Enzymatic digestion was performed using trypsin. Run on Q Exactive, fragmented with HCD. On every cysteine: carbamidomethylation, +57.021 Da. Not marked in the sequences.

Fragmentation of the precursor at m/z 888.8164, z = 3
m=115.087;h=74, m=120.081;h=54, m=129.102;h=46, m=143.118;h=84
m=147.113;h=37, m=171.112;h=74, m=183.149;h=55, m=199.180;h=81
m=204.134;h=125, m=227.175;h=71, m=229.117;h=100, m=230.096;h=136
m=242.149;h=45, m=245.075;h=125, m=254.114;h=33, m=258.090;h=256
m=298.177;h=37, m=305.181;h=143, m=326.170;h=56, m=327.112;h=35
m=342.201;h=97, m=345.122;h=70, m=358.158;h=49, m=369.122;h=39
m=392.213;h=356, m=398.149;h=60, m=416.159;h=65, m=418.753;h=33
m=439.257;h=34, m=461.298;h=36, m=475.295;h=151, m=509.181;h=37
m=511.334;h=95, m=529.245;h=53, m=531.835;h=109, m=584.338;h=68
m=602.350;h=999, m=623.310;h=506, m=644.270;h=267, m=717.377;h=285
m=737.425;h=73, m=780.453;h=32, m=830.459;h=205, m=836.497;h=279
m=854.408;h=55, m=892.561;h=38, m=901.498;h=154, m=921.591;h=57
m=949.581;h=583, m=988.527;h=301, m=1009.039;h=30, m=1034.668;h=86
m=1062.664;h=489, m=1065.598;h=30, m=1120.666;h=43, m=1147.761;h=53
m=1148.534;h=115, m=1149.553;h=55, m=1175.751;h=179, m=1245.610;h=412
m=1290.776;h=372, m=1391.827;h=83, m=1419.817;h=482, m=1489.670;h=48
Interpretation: GIAIRPEVLLLDEPCSALDPISTGK (0.99)
Chemical formula: C117H198N30O38S; Share of listed intensity explained: 92%; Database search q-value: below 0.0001
Ions assigned:
| m/z | ion |
|---|---|
| 129.102 | y1-H2O |
| 143.118 | a2 |
| 147.113 | y1 |
| 171.112 | b2 |
| 199.180 | int LL-CO |
| 204.134 | y2 |
| 227.175 | int LL |
| 229.117 | int EV |
| 230.096 | int PC-CO |
| 242.149 | b3 |
| 245.075 | int DE |
| 258.090 | int PC |
| 298.177 | int PIS |
| 305.181 | y3 |
| 326.170 | int PEV |
| 327.112 | int PCS-H2O |
| 342.201 | int EVL |
| 345.122 | int PCS |
| 358.158 | int LDE |
| 392.213 | y4 |
| 416.159 | int PCSA |
| 418.753 | b8²⁺ |
| 439.257 | int PEVL |
| 475.295 | b9²⁺ |
| 511.334 | b5 |
| 529.245 | int PCSAL |
| 531.835 | b10²⁺ |
| 584.338 | y6-H2O |
| 602.350 | y6 |
| 623.310 | y12²⁺ |
| 644.270 | int PCSALD |
| 717.377 | y7 |
| 737.425 | b7 |
| 830.459 | y8 |
| 836.497 | b8 |
| 901.498 | y9 |
| 921.591 | a9 |
| 949.581 | b9 |
| 988.527 | y10 |
| 1034.668 | a10 |
| 1062.664 | b10 |
| 1147.761 | a11 |
| 1175.751 | b11 |
| 1245.610 | y12 |
| 1290.776 | b12 |
| 1391.827 | a13 |
| 1419.817 | b13 |
| 1489.670 | y14 |